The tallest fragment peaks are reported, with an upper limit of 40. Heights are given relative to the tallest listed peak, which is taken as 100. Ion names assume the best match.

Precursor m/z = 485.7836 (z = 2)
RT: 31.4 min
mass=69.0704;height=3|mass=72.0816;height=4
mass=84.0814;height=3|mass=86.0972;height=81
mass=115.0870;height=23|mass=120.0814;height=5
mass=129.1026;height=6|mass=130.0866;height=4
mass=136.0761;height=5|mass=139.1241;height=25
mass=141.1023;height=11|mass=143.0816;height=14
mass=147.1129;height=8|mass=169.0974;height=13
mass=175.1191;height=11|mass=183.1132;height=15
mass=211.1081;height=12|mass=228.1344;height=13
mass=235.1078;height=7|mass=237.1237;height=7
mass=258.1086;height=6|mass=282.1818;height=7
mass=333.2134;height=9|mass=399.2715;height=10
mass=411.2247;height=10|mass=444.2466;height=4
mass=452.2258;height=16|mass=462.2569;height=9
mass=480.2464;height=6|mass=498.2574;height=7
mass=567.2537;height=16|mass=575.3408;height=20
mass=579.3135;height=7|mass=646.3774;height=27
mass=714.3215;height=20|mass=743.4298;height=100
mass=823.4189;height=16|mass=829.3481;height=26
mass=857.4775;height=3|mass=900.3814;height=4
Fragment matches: 147.1129 (y1 +K) | 333.2134 (y3 +SV) | 462.2569 (y4 +E) | 575.3408 (y5 +I) | 646.3774 (y6 +A) | 743.4298 (y7 +P) | 857.4775 (y8 +N) | 228.1344 (b2 +IN) | 129.1026 (y1-H2O) | 130.0866 (y1-NH3) | 444.2466 (y4-H2O) | 211.1081 (b2-NH3) | 141.1023 (internal PA-CO) | 169.0974 (internal PA) | 282.1818 (internal PAI) | 411.2247 (internal PAIE) | 498.2574 (internal PAIES) | 72.0816 (imm V) | 84.0814 (imm K-NH3) | 86.0972 (imm L/I)
ID: INPAIESVK [99%]
Modifications: none; Monoisotopic mass: 969.5495 Da; Precursor mass error: +3.2 ppm; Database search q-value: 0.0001; Observed mass: 969.553 Da; Residues whose order the peaks leave open: S7-V8
Probable second peptide in the scan: AADFDNYR, charge 2, m/z 486.22; its peaks: 143.0816 (b2) | 175.1191 (y1) | 258.1086 (b3) | 452.2258 (y3) | 567.2537 (y4) | 714.3215 (y5) | 829.3481 (y6) | 900.3814 (y7)

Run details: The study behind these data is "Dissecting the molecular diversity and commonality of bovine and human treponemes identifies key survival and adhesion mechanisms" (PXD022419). Recorded for this sample: organism: Treponema phagedenis; material: cell pellet. Protein cleavage by trypsin. Spectra were acquired on Q Exactive.